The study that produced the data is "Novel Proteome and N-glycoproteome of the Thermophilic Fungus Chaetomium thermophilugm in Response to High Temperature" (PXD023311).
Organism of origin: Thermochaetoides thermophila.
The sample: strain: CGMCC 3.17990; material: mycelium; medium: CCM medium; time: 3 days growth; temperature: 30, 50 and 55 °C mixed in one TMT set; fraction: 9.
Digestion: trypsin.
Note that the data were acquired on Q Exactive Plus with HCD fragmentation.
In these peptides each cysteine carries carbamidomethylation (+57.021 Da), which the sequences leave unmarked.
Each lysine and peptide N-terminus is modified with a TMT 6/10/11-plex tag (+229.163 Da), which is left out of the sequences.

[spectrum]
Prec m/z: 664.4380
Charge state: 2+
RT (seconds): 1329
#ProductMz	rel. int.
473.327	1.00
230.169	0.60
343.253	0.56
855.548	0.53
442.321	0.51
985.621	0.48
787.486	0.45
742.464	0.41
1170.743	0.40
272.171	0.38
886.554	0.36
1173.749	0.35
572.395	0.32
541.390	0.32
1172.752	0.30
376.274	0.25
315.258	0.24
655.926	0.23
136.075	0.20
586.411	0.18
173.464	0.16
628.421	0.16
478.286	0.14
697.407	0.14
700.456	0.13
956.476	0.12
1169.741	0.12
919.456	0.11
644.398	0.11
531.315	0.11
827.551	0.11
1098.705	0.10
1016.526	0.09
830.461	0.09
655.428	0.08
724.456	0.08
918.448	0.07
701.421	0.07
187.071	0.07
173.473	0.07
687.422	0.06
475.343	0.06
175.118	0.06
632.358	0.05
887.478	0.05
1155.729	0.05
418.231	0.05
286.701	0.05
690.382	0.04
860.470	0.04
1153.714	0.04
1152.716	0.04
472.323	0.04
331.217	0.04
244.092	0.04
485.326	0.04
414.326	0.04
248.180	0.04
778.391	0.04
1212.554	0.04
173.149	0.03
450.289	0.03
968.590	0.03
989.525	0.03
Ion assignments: y1 376.274, y2 473.327, y3 586.411, y4 700.456, y5 787.486, y6 886.554, y7 985.621, b1 343.253, b2 442.321, b3 541.390, b4 628.421, b5 742.464, b6 855.548, y7-NH3 968.590, b5-H2O 724.456, a1 315.258, a2 414.326, a6 827.551, precursor-H2O 2+ 655.428, precursor-NH3 2+ 655.926, intact tag 230.169
Putative IDs:
- IVVSNLPK (confident)
Modifications: only the fixed ones
Molecular formula: C56[13C]8H112N12[15N]2O15
Precursor mass error: -2.0 ppm
Matched intensity: 60%
Backbone bonds with an ion: 7 of 7
Protein's organism: Chaetomium thermophilum
Precursor neutral mass: 1326.861 Da
Order not fixed by the main ion series: none